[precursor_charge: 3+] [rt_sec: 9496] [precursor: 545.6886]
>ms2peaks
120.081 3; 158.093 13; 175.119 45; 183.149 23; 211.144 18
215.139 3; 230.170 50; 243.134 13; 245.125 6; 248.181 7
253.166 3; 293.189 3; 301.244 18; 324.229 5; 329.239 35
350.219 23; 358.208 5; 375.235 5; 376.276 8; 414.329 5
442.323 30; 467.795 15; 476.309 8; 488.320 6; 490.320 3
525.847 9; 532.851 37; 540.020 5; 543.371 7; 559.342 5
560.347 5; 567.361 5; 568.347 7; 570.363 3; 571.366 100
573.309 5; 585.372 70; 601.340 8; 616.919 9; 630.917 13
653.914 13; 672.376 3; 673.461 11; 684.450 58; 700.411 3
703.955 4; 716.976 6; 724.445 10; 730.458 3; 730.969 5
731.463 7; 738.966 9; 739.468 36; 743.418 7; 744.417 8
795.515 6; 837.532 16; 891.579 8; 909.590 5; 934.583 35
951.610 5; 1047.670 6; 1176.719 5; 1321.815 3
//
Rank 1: (tmt)-VIELPLRPLLSR, firm, 99%
Modified residues: a TMT 6/10/11-plex tag on the N-terminus
Formula: C73[13C]4H136N19[15N]O18
Calculated mass: 1634.0446 Da
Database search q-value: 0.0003
Protein match: Serine/threonine-protein kinase ULK3 (ULK3, Q6PHR2)
Protein positions: 230-241
Organism: Homo sapiens
Neutral mass: 1634.044 Da
Residues whose order the peaks leave open: P5-R7, L10-S11
Explained peaks: y1-NH3 at 158.093; y1 at 175.119; int LP-CO at 183.149; int LP at 211.144; int IE-CO at 215.139; tag ion at 230.170; int IE at 243.134; y2-NH3 at 245.125; y5++ at 293.189; a1 at 301.244; int LPL at 324.229; b1 at 329.239; y3-NH3 at 358.208; y3 at 375.235; a2 at 414.329; b2 at 442.323; y8-NH3++ at 467.795; y8++ at 476.309; y4 at 488.320; b7++ at 525.847; y9++ at 532.851; a3 at 543.371; y5-H2O at 567.361; y5-NH3 at 568.347; b3 at 571.366; y5 at 585.372; b9++ at 630.917; y11++ at 653.914; b4 at 684.450; y6-NH3 at 724.445; b11++ at 730.969; y7-NH3 at 837.532; y8-NH3 at 934.583; y8 at 951.610; y9-NH3 at 1047.670; y10-NH3 at 1176.719

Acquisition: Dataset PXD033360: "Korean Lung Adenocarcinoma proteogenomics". organism=Homo sapiens. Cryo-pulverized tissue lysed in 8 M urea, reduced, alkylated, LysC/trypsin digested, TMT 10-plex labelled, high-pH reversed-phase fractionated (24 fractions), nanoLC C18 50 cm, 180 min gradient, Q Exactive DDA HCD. Sample conditions: material: lung tissue; clinical group: never-smoker lung adenocarcinoma without EGFR or ALK alteration; extract: tryptic peptides, high-pH reversed-phase fraction, global proteome; fraction: 5. Digest: trypsin. Precursors were fragmented using HCD; instrument: Q Exactive.